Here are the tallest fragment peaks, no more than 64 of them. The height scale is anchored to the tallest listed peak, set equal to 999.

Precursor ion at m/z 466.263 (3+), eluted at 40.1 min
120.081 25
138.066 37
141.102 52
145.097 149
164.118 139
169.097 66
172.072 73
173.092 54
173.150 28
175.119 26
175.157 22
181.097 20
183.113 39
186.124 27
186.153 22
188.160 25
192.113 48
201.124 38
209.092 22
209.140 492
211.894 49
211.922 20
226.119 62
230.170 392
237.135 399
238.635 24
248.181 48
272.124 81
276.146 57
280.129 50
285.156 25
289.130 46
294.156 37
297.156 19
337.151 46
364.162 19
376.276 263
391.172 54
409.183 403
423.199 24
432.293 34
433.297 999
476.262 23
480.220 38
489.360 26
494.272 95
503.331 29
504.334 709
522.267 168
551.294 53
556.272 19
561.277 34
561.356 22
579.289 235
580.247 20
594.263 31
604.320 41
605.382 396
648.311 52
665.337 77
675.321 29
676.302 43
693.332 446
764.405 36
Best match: HVGDLGNVTAGK(tmt)
Estimated confidence: high
Lower-ranked matches: none close
Formula: C57[13C]4H102N17[15N]O19 | Calculated monoisotopic mass: 1395.7673 Da | Intensity explained: 81% | Bonds covered: 10 of 11 | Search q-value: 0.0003 | Organism: Mus musculus
Annotated peaks: 433.297 is y2, 504.334 is y3, 209.140 is a2, 693.332 is b7, 409.183 is b4, 237.135 is b2, 605.382 is y4, 230.170 is whole tag, 376.276 is y1, 579.289 is b6, 522.267 is b5, 145.097 is int(TA-CO), 494.272 is a5, 272.124 is int(VGD), 665.337 is a7, 172.072 is int(GN), 276.146 is b3-H2O, 391.172 is b4-H2O, 173.092 is int(TA), 551.294 is a6, 676.302 is b7-NH3, 183.113 is int(VT-H2O), 201.124 is int(VT), 294.156 is b3, 561.277 is b6-H2O, 675.321 is b7-H2O, 285.156 is int(LGN)

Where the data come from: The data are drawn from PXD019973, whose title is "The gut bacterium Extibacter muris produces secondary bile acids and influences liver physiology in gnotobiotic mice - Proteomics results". The sample was sourced from Mus musculus. Sample conditions: material: liver. Enzyme: trypsin. Instrument | Q Exactive HF.